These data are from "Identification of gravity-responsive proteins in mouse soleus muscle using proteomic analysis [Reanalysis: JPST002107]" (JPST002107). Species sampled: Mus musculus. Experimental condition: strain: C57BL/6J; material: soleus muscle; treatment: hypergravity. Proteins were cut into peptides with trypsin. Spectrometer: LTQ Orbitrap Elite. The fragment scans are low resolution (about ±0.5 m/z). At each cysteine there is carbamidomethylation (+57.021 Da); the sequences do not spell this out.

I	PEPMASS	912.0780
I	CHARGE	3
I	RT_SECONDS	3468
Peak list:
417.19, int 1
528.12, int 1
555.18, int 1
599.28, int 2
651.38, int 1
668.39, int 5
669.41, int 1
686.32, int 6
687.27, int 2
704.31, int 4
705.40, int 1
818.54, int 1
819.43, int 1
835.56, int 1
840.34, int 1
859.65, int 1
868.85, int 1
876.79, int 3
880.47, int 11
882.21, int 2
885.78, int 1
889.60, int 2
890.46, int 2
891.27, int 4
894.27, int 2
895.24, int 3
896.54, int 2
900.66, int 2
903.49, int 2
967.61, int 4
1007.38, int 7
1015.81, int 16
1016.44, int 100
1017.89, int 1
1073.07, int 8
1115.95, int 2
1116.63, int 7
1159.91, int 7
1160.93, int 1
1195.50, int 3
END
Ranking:
1) SEEASSLPN(deam)GDVAGEAEGAAEGTEKAEK, 60%
2) another sequence or form, 40%
Precursor neutral mass: 2733.212 Da
Assigned peaks: 891.27 = y8 | 967.61 = y20^2 | 1016.44 = y21^2 | 1159.91 = y24^2 | 1195.50 = y25^2 | 704.31 = b7 | 686.32 = b7-18 | 687.27 = b7-18 13C